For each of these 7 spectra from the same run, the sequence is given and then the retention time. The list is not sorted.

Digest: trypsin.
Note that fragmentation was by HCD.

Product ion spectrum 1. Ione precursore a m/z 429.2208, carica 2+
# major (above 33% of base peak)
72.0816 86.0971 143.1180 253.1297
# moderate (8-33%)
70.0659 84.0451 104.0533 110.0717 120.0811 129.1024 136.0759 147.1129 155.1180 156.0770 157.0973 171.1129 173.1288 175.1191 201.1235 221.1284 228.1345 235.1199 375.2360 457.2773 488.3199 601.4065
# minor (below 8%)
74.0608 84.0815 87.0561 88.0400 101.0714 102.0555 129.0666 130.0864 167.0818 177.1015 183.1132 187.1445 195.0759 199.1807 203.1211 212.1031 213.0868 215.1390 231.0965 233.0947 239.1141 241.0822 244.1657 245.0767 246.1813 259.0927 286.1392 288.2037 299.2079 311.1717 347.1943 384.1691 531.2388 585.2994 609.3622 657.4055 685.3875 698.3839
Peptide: VGAVFMPH (secure, 99%)
Peak labels:
mz,ion
72.0816,imm(V)
253.1297,y2
157.0973,b2
70.0659,imm(P)
156.0770,y1
120.0811,imm(F)
235.1199,y2-H2O
228.1345,b3
129.1024,a2
110.0717,imm(H)
104.0533,imm(M)
531.2388,y4
384.1691,y3
Recorded at 34.3 min

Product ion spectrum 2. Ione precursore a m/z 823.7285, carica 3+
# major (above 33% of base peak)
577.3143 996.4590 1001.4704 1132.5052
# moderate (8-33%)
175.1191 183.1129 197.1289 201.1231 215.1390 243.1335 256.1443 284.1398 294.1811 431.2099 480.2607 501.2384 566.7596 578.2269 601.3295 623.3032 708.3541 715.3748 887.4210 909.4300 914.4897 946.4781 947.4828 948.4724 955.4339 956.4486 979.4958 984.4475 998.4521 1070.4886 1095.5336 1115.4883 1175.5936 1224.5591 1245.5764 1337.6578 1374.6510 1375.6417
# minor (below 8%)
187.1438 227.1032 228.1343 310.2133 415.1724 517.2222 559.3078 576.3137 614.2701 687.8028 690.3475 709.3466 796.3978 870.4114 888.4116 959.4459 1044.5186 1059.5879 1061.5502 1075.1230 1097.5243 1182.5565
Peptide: VPISGFNGDNMLEVSSNMPWFK (probable, 85%); alternatively PVISGFNGDNMLEVSSNMPWFK (outside chance, 10%)
Peak labels for the first candidate:
mz,ion
577.3143,y4
1001.4704,b10
996.4590,y8
1132.5052,b11
1095.5336,y9
294.1811,y2
284.1398,internal PW
1224.5591,y10
984.4475,b10-NH3
909.4300,y7
243.1335,internal LE
601.3295,b6
887.4210,b9
708.3541,y5
1374.6510,b13
256.1443,internal PW-CO
201.1231,internal IS
715.3748,b7
197.1289,b2
1115.4883,b11-NH3
1337.6578,y11
183.1129,internal IS-H2O
215.1390,internal LE-CO
431.2099,internal PWF
480.2607,y3
310.2133,b3
870.4114,b9-NH3
Recorded at 81.0 min

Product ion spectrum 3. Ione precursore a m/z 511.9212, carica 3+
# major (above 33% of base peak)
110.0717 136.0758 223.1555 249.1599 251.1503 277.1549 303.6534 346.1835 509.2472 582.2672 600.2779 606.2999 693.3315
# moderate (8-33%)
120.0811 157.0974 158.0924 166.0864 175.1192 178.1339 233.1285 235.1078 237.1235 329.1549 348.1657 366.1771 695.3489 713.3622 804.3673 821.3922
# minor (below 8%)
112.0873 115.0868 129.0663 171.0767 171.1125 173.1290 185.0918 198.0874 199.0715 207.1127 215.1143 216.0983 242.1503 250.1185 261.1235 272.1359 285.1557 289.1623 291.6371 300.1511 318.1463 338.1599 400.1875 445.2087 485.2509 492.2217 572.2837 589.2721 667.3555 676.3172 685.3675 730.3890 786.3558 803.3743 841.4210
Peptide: HIDFSLQSPYGGGR (secure, 99%)
Peak labels:
mz,ion
606.2999,y6
509.2472,y5
110.0717,imm(H)
346.1835,y4
582.2672,b5-H2O
693.3315,y7
600.2779,b5
136.0758,imm(Y)
223.1555,a2
251.1503,b2
303.6534,y6²⁺
233.1285,internal PY-CO
366.1771,b3
120.0811,imm(F)
695.3489,b6-H2O
713.3622,b6
235.1078,internal FS
175.1192,y1
348.1657,b3-H2O
158.0924,y1-NH3
329.1549,y4-NH3
804.3673,y8-NH3
157.0974,internal SP-CO
821.3922,y8
841.4210,b7
589.2721,y6-NH3
198.0874,internal QS-H2O
685.3675,a6
291.6371,b5-H2O²⁺
572.2837,a5
185.0918,internal SP
261.1235,internal PY
289.1623,y3
216.0983,internal QS
803.3743,y8-H2O
207.1127,internal FS-CO
492.2217,y5-NH3
112.0873,imm(R-NH3)
215.1143,y2-NH3
242.1503,internal LQ
272.1359,y3-NH3
318.1463,internal PYG
Recorded at 42.9 min

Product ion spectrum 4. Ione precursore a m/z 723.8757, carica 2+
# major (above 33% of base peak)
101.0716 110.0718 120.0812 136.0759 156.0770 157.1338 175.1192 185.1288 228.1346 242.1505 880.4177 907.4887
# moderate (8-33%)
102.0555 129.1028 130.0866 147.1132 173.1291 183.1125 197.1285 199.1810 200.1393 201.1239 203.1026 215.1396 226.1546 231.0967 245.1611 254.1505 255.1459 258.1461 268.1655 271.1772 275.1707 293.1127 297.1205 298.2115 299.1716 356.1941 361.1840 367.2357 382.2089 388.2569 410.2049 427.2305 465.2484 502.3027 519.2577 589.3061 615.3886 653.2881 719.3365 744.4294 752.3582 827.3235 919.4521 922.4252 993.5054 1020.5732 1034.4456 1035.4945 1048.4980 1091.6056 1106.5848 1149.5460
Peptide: IALTESIAEYTVH (secure, 99%)
Peak labels:
mz,ion
185.1288,b2
136.0759,imm(Y)
156.0770,y1
157.1338,a2
110.0718,imm(H)
356.1941,y3
719.3365,y6
919.4521,y8
1149.5460,y10
519.2577,y4
255.1459,y2
102.0555,imm(E)
298.2115,b3
1048.4980,y9
Recorded at 55.9 min

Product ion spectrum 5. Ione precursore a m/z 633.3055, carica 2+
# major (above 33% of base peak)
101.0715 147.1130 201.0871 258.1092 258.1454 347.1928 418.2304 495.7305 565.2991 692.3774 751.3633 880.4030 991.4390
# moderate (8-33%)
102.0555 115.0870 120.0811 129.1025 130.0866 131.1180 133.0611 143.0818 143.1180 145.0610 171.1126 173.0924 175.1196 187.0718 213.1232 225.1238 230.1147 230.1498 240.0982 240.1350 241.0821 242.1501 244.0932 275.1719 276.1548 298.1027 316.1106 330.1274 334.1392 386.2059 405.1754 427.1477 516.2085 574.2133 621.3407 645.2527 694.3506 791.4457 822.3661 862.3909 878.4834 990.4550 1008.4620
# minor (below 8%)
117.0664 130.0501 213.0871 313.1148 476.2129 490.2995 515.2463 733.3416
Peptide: SGLQEGEFAAEK (secure, 99%)
Peak labels:
mz,ion
751.3633,y7
880.4030,y8
258.1454,b3
101.0715,imm(Q)
991.4390,y9-NH3
347.1928,y3
565.2991,y5
418.2304,y4
495.7305,y9-H2O²⁺
147.1130,y1
201.0871,internal AE
258.1092,internal QE
242.1501,internal LQ
276.1548,y2
120.0811,imm(F)
1008.4620,y9
143.1180,internal GL-CO
173.0924,internal AE-CO
187.0718,internal EG
129.1025,y1-H2O
145.0610,b2
102.0555,imm(E)
143.0818,internal AA
130.0866,y1-NH3
334.1392,internal GEF
862.3909,y8-H2O
240.1350,b3-H2O
386.2059,b4
171.1126,internal GL
115.0870,internal AA-CO
230.1147,internal QE-CO
990.4550,b10
230.1498,a3
405.1754,internal GEFA
240.0982,internal QE-H2O
117.0664,a2
515.2463,b5
Recorded at 26.5 min

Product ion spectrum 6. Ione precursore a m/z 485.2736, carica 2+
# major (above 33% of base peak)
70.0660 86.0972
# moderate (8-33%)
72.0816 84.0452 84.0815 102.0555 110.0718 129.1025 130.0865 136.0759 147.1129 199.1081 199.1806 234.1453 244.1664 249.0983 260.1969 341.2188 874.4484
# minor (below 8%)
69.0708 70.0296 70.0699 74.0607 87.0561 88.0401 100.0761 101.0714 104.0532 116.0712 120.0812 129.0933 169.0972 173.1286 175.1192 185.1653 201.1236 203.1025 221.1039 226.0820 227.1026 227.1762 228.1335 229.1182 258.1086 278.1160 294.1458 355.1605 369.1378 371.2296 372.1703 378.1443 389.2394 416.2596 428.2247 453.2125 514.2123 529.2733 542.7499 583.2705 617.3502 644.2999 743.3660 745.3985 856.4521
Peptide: ILVDTHGSK (secure, 99%)
Peak labels:
mz,ion
86.0972,imm(L/I)
84.0815,imm(K-NH3)
129.1025,y1-H2O
147.1129,y1
130.0865,y1-NH3
199.1806,a2
72.0816,imm(V)
110.0718,imm(H)
234.1453,y2
743.3660,y7
856.4521,y8
88.0401,imm(D)
227.1762,b2
74.0607,imm(T)
644.2999,y6
529.2733,y5
428.2247,y4
453.2125,internal VDTH
Recorded at 15.8 min

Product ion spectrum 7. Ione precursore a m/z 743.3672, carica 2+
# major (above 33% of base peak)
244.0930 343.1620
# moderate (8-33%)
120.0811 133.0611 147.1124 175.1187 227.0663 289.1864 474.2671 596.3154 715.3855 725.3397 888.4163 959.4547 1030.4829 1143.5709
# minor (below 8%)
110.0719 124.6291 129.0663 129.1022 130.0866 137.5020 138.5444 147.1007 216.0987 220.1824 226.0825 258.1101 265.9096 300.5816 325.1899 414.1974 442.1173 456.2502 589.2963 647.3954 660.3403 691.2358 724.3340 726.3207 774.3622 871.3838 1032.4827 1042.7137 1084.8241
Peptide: DQVLAANNAN[Deamidated]GQAAK (secure, 99%)
Peak labels:
mz,ion
244.0930,b2
343.1620,b3
1030.4829,y11
959.4547,y10
1143.5709,y12
227.0663,b2-NH3
474.2671,y5
888.4163,y9
147.1124,y1
289.1864,y3
589.2963,y6
456.2502,b4
130.0866,y1-NH3
129.1022,y1-H2O
660.3403,y7
774.3622,y8
226.0825,b2-H2O
871.3838,y9-NH3
216.0987,a2
Recorded at 16.3 min